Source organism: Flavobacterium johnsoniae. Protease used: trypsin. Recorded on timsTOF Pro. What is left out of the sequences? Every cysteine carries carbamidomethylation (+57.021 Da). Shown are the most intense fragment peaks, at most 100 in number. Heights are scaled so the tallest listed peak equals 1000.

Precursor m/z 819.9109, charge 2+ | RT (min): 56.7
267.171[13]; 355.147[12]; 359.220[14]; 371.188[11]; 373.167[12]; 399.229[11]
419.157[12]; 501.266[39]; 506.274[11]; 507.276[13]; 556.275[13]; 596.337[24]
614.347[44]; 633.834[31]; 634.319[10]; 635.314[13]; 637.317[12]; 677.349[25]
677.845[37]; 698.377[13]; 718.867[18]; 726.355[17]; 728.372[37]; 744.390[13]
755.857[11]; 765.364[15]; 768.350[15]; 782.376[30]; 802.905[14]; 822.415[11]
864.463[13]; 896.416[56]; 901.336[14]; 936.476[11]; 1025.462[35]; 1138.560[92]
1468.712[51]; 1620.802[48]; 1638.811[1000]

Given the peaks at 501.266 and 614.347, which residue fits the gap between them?
Difference 113.081, in line with leucine or isoleucine (L/I) (residue mass 113.084).

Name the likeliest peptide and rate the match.
LGDSKLENFEFSPR 99%

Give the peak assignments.
- y4+, 506.274
- y5+, 635.314
- y6+, 782.376
- y7+, 896.416
- y8+, 1025.462
- y9+, 1138.560
- y10++, 633.834
- y11++, 677.349
- y12+, 1468.712
- b4+, 373.167
- b5+, 501.266
- b6+, 614.347
- y6-NH3+, 765.364
- b6-H2O+, 596.337
- b7-NH3+, 726.355
- prec+, 1638.811
- y11++ M+1, 677.845

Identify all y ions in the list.
y4, y5, y6, y7, y8, y9, y10, y11 and y12.

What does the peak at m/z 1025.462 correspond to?
The signal at m/z 1025.462 corresponds to y8+, namely the last 8 residues (ENFEFSPR), charge 1+.

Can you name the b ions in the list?
b4, b5 and b6.

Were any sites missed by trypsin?
Missed cleavages: 1; C-terminal to K5.